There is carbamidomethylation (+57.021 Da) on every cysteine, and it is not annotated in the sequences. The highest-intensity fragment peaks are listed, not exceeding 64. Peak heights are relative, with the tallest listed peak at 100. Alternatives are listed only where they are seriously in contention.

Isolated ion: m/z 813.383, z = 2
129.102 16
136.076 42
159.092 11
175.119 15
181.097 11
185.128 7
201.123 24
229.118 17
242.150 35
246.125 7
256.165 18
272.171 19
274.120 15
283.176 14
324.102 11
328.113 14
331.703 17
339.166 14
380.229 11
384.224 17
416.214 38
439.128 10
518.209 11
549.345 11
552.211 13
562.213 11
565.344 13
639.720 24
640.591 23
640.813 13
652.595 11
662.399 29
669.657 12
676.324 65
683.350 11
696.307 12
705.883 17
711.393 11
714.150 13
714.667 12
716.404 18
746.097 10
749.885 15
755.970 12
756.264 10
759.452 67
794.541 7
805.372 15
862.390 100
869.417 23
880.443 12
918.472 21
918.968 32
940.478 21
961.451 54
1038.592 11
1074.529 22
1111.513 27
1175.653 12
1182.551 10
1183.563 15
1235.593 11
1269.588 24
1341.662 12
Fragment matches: 136.08 imm(Y), 175.12 y1, 201.12 a2, 229.12 b2, 439.13 internal DYC, 552.21 b4, 676.32 y6, 805.37 y7, 862.39 y8, 961.45 y9, 1074.53 y10
Proposed sequence: LDYCLVGEPSSTER
Certainty: 0.99
Theoretical neutral mass: 1624.7403 Da | Residues the ladder does not order: L1-D2, Y3-C4, P9-E13

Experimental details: The enzyme used for digestion was trypsin. Acquisition details: instrument Q Exactive HF, fragmentation HCD.